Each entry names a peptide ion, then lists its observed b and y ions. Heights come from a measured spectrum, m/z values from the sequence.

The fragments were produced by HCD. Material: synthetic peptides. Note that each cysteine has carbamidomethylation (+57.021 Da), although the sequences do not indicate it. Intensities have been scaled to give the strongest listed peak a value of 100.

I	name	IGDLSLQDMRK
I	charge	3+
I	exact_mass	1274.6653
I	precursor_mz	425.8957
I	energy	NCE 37
#Ion m/z,I(rel) [%],Ion
434.254,100,y3+
877.456,79,y7+
677.340,73,y5+
790.424,43,y6+
549.281,41,y4+
286.140,29,b3+
171.113,24,b2+
439.232,12,y7++
303.214,11,y2+
147.113,8,y1+
395.716,8,y6++
990.540,5,y8+
495.774,5,y8++
339.174,4,y5++

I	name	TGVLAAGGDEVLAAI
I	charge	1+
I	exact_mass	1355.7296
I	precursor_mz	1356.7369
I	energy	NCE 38
#Ion m/z,I(rel) [%],Ion
258.145,100,b3+
442.266,37,b5+
371.229,25,b4+
513.303,24,b6+
159.076,14,b2+
871.416,11,b10+
742.373,10,b9+
203.139,8,y2+
274.176,4,y3+

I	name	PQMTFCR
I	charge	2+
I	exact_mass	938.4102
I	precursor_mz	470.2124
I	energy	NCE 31
#Ion m/z,I(rel) [%],Ion
714.306,100,y5+
842.365,54,y6+
226.119,42,b2+
583.266,32,y4+
482.218,11,y3+
175.119,6,y1+
335.150,6,y2+
357.159,4,b3+
292.136,2,y4++
458.207,1,b4+
421.686,1,y6++

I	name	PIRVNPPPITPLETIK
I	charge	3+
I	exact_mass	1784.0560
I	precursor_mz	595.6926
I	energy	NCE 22
#Ion m/z,I(rel) [%],Ion
387.735,100,b7++
339.208,90,b6++
603.361,57,y11++
603.371,57,y5+
580.357,49,b5+
1011.608,47,y9+
700.424,40,y6+
543.327,40,b10++
436.261,34,b8++
492.803,33,b9++
801.472,28,y7+
401.239,17,y7++
350.716,15,y6++
554.834,15,y10++
1108.661,9,y10+
914.556,9,y8+
290.682,8,b5++
677.409,8,b6+
506.308,6,y9++
984.599,6,b9+
147.113,3,y1+
1085.647,3,b10+
763.440,3,b14++
211.144,2,b2+
844.509,2,y15++
774.462,2,b7+
260.197,1,y2+
367.245,1,b3+
361.245,1,y3+

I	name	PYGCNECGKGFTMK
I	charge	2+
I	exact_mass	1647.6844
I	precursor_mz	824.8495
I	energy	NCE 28
#Ion m/z,I(rel) [%],Ion
776.323,100,y13++
694.791,83,y12++
1388.576,66,y12+
261.123,43,b2+
768.407,31,y7+
379.201,30,y3+
928.438,29,y8+
1066.408,28,b9+
583.291,28,y5+
1331.554,24,y11+
1171.523,23,y10+
1270.498,21,b11+
721.261,20,b6+
278.153,19,y2+
147.113,17,y1+
318.145,15,b3+
881.292,13,b7+
1371.546,13,b12+
1057.480,12,y9+

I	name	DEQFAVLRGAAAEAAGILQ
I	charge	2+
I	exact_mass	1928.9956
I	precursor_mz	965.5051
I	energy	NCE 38
#Ion m/z,I(rel) [%],Ion
147.076,100,y1+
260.160,73,y2+
373.135,39,b3+
245.077,22,b2+
591.241,19,b5+
520.204,17,b4+
1158.590,17,b11+
1358.670,15,b13+
959.495,15,b8+
1087.553,15,b10+
1229.627,14,b12+
690.309,11,b6+
579.799,10,b11++
1557.766,9,b16+
544.280,8,b10++
615.317,7,b12++
1127.617,6,y12+
1016.516,6,b9+
679.839,6,b13++
1240.701,5,y13+
1429.707,4,b14+
803.393,3,b7+
1339.769,3,y14+
508.762,3,b9++

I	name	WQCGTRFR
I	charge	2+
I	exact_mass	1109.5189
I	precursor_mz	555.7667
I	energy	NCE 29
#Ion m/z,I(rel) [%],Ion
175.119,100,y1+
796.388,88,y6+
315.145,82,b2+
462.727,79,y7++
936.414,32,b7+
789.346,29,b6+
636.358,26,y5+
322.187,22,y2+
398.698,18,y6++

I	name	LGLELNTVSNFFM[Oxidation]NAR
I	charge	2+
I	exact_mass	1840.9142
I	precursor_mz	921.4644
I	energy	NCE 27
#Ion m/z,I(rel) [%],Ion
1002.446,100,y8+
413.239,52,b4+
1316.605,47,y11+
1101.515,34,y9+
1202.562,34,y10+
284.197,25,b3+
175.119,24,y1+
1429.689,21,y12+
654.303,20,y5+
801.371,18,y6+
526.324,18,b5+
171.113,15,b2+
741.414,14,b7+
507.234,13,y4+
640.366,13,b6+
840.483,12,b8+
360.199,11,y3+
1188.626,9,b11+
1041.557,7,b10+
246.156,7,y2+
927.515,7,b9+

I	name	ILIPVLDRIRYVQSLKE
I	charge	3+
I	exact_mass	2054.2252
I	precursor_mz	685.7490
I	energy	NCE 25
#Ion m/z,I(rel) [%],Ion
858.494,100,y14++
227.175,51,b2+
915.036,34,y15++
890.546,28,b15++
971.578,12,y16++
954.593,11,b16++
646.378,10,y10++
148.060,10,y1+
340.259,9,b3+
276.155,8,y2+
834.004,5,b14++
809.967,1,y13++
764.492,1,b7+

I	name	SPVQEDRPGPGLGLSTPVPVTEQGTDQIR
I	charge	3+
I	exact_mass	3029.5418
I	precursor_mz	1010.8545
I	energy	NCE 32
#Ion m/z,I(rel) [%],Ion
1243.628,100,y11+
622.318,55,y11++
1439.749,43,y13+
1047.506,35,y9+
645.826,24,b13++
689.358,20,y6+
416.262,18,y3+
812.390,17,b7+
817.416,16,y7+
702.367,14,b14++
185.092,14,b2+
1245.651,13,y24++
284.160,12,b3+
946.459,12,y8+
1591.807,11,b16+
412.219,10,b4+
1146.575,9,y10+
175.119,8,y1+
1290.644,8,b13+
1403.728,7,b14+
617.315,7,b12++
1787.929,7,b18+
1233.622,7,b12+
796.407,7,b16++
1120.538,6,b11+
745.884,6,b15++
266.148,5,y4++
1342.696,5,y12+
1627.829,5,y15+
966.464,5,b9+
894.468,4,b18++
1490.760,4,b15+
541.262,4,b5+
560.773,4,b11++
1374.202,4,y26++
531.289,4,y4+
720.378,4,y13++
656.289,3,b6+
632.336,3,y5+
814.418,3,y15++
1540.797,3,y14+
1310.172,3,y25++
671.852,3,y12++
409.212,2,y7++
524.257,2,y9++
770.902,2,y14++
1423.736,2,y27++
992.529,2,b20++
1188.138,2,y23++
844.934,2,b17++
288.203,1,y2+
573.791,1,y10++
1110.087,1,y22++

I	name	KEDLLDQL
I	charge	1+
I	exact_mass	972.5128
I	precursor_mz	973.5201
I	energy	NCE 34
#Ion m/z,I(rel) [%],Ion
714.367,100,b6+
599.340,82,b5+
486.256,76,b4+
373.172,62,b3+
842.425,38,b7+
258.145,37,b2+
260.160,14,y2+

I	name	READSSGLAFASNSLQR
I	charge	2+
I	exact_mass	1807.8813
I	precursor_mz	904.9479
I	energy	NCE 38
#Ion m/z,I(rel) [%],Ion
472.215,100,b4+
1337.681,56,y13+
887.422,49,b9+
175.119,48,y1+
286.151,28,b2+
816.385,15,b8+
993.511,15,y9+
922.474,14,y8+
1034.490,14,b10+
1105.527,11,b11+
1163.617,10,y11+
357.188,10,b3+
444.215,10,b9++
775.406,9,y7+
1523.745,9,y15+
1250.649,8,y12+
703.301,8,b7+
704.369,8,y6+
1306.602,7,b13+
303.178,7,y2+
503.294,7,y4+
1393.634,7,b14+
1192.559,6,b12+
1652.787,5,y16+
697.321,5,b14++
559.247,5,b5+
517.749,5,b10++
1634.777,5,b16+
416.262,5,y3+
408.696,4,b8++
617.337,4,y5+
553.267,4,b11++
1452.708,4,y14+
646.279,4,b6+
1506.718,3,b15+

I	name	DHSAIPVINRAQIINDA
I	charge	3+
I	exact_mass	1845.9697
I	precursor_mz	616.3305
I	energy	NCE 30
#Ion m/z,I(rel) [%],Ion
524.246,100,b5+
651.849,71,b12++
708.391,61,b13++
411.162,49,b4+
253.093,41,b2+
205.082,35,y2+
319.125,25,y3+
340.125,15,b3+
764.933,14,b14++
720.367,12,b7+
587.820,9,b11++
311.153,8,b6++
432.209,7,y4+
621.299,7,b6+
552.301,6,b10++
821.955,6,b15++
866.479,5,y16++
744.389,5,y7+
360.687,4,b7++

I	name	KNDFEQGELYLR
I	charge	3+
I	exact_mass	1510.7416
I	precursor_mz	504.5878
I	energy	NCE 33
#Ion m/z,I(rel) [%],Ion
451.266,100,y3+
564.350,100,y4+
750.414,75,y6+
288.203,36,y2+
634.283,35,b5+
175.119,30,y1+
505.241,28,b4+
693.393,25,y5+
358.172,15,b3+
948.406,12,b8+
819.363,10,b7+
878.473,7,y7+
243.145,7,b2+
282.679,6,y4++
762.342,6,b6+
317.645,4,b5++
226.137,4,y3++
410.185,4,b7++
381.674,2,b6++
1061.490,1,b9+
439.740,1,y7++